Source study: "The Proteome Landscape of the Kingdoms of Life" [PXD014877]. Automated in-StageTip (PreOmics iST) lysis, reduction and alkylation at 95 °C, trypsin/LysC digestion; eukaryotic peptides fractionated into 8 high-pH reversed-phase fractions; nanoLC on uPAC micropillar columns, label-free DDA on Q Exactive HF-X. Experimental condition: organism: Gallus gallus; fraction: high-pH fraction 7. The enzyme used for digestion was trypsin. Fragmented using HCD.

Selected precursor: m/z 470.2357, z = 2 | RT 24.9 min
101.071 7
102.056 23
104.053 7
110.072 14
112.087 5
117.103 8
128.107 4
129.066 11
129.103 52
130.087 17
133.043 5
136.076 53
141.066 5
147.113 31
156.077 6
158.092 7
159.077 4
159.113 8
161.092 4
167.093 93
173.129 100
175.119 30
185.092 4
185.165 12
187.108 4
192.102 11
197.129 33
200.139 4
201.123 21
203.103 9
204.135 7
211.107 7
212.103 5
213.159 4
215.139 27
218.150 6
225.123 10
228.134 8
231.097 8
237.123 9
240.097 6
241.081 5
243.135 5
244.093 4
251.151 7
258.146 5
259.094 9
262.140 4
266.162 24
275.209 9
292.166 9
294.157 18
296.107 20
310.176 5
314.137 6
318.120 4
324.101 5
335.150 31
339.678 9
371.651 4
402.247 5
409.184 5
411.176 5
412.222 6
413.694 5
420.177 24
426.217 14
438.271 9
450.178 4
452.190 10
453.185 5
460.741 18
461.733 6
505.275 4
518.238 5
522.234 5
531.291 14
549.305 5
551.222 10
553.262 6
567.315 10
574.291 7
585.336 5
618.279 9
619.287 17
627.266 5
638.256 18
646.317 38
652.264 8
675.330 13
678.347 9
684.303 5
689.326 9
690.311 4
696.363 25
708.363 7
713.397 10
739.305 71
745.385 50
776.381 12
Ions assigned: y1 +R (175.119), y3 +NI (402.247), y4 +E (531.291), y5 +D (646.317), y6 +V (745.385), b2 +H(+57.02)V (294.157), b3 +D (409.184), b5 +EN (652.264), y1-NH3 (158.092), a1 (167.093), a2 (266.162), imm. E (102.056), imm. H (110.072), imm. R-NH3 (112.087)
Putative IDs:
#1 H(+57.02)VDENIR - 0.85
#2 (+57.02)-HVDENIR - 0.05
Modified residues: carbamidomethylation on H1
Monoisotopic mass: 938.4570 Da
Source protein: Pinin (PNN, E1C2F2)
Position in protein: 21-27
Organism: Gallus gallus
Observed mass: 938.457 Da
Residues the ladder does not order: none